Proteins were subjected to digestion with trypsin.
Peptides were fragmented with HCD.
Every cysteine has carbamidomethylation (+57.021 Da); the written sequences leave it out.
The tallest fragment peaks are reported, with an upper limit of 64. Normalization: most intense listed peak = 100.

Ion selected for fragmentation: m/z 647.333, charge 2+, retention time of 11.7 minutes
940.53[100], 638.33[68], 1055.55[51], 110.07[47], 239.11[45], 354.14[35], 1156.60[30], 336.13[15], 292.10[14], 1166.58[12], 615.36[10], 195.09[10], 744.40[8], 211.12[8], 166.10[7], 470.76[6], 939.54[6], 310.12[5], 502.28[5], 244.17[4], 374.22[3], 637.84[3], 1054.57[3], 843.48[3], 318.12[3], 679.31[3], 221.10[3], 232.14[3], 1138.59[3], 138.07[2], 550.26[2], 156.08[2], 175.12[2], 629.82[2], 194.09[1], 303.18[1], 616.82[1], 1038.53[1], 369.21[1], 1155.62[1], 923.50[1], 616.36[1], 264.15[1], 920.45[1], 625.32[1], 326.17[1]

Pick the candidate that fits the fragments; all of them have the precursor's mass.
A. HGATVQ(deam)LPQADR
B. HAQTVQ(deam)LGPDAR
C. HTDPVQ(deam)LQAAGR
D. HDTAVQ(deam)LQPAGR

C

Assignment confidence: very strong, 99%
Labelled peaks: 175.12 -> y_1 +R; 232.14 -> y_2 +G; 303.18 -> y_3 +A; 374.22 -> y_4 +A; 502.28 -> y_5 +Q; 615.36 -> y_6 +L; 744.40 -> y_7 +Q(deam); 843.48 -> y_8 +V; 940.53 -> y_9 +P; 470.76 -> y_9²⁺; 1055.55 -> y_10 +D; 1156.60 -> y_11 +T; 239.11 -> b_2 +HT; 354.14 -> b_3 +D; 550.26 -> b_5 +PV; 679.31 -> b_6 +Q(deam); 920.45 -> b_8 +LQ; 923.50 -> y_9-NH3; 1038.53 -> y_10-NH3; 1138.59 -> y_11-H2O; 221.10 -> b_2-H2O; 336.13 -> b_3-H2O; 211.12 -> a_2; 638.33 -> precursor-H2O²⁺; 326.17 -> PVQ(deam) internal; 110.07 -> H immonium